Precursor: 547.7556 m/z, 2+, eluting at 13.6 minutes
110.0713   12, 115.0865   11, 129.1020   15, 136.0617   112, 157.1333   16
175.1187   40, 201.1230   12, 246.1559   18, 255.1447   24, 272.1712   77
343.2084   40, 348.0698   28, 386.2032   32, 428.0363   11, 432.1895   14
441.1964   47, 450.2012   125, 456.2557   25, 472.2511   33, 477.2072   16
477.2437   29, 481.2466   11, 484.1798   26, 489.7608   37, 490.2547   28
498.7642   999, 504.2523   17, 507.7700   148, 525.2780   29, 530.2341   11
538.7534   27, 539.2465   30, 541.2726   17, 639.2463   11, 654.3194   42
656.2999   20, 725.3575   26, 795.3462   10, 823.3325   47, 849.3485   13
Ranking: {"ALRDS(+79.97)EAPR": 0.99}
Chemical formula: C41H72N15O18P; Theoretical neutral mass: 1093.4917 Da; Precursor mass error: +4.5 ppm; Matched intensity: 63%; Cleavages seen: 5 of 8; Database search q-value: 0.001; Species: Pseudomonas aeruginosa; Residues whose order the peaks leave open: A1-D4
Annotated peaks: y1 at 175.1187, y2 at 272.1712, y3 at 343.2084, y4 at 472.2511, y5 at 639.2463, b4 at 456.2557, b7 at 823.3325, y2-NH3 at 255.1447, y5-H3PO4 at 541.2726, y6-H3PO4 at 656.2999, b5-H3PO4 at 525.2780, b6-H3PO4 at 654.3194, b7-H3PO4 at 725.3575, a2 at 157.1333, precursor-H3PO4++ at 498.7642

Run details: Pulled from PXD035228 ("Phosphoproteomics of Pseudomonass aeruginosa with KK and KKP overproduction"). Biological source: Pseudomonas aeruginosa PAO1. The sample: strain: PAO1; genotype: overexpression of pfkA-pfkB-pfpC (KKP) from pHERD20T; treatment: L-arabinose induction; medium: LB with ampicillin. The peptides result from digestion with trypsin. Instrument and fragmentation method: Q Exactive HF, HCD.